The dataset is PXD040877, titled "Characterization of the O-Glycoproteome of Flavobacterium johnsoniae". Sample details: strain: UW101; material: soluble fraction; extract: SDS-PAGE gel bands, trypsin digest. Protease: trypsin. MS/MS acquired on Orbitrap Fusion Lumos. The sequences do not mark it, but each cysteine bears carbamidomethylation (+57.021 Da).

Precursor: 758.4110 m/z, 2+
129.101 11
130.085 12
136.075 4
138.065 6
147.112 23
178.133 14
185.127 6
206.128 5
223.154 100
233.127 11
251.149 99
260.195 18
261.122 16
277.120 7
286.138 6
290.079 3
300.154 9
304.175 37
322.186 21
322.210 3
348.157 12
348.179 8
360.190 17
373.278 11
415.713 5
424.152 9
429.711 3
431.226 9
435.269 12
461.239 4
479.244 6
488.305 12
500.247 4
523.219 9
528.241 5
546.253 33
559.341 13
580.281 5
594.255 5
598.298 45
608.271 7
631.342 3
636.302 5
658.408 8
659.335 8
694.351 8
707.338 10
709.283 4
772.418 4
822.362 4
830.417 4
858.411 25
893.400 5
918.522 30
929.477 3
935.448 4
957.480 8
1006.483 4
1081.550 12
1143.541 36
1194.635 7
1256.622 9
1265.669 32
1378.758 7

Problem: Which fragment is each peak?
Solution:
223.154,a2
251.149,b2
598.298,b5
304.175,b3-18
1143.541,b10
546.253,int(PYVAD)
1265.669,y11
918.522,y8
858.411,b7
147.112,y1
322.186,b3
260.195,y2
360.190,int(PYV)
261.122,int(PY)
559.341,y5
435.269,b4
488.305,y4
1081.550,y9
130.085,y1-17
348.157,int(ALM(diox))
233.127,int(PY-28)
373.278,y3
129.101,y1-18
300.154,int(ADL)
424.152,int(M(diox)PY)
1256.622,b11
523.219,int(M(diox)PYV)
431.226,int(PYVA)
659.335,int(PYVADL)
658.408,y6
348.179,b6^2
957.480,b8
277.120,int(LM(diox))
1378.758,y12
1194.635,y10
479.244,b8^2
185.127,int(LA)
286.138,int(VAD)
136.075,Y immonium
830.417,a7
461.239,int(LALM(diox))
429.711,b7^2

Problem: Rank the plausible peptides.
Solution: HLALM(diox)PYVADLLK (prob. 0.90)

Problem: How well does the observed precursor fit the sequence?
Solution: The error is -6.1 ppm, given a calculated m/z of 758.4156.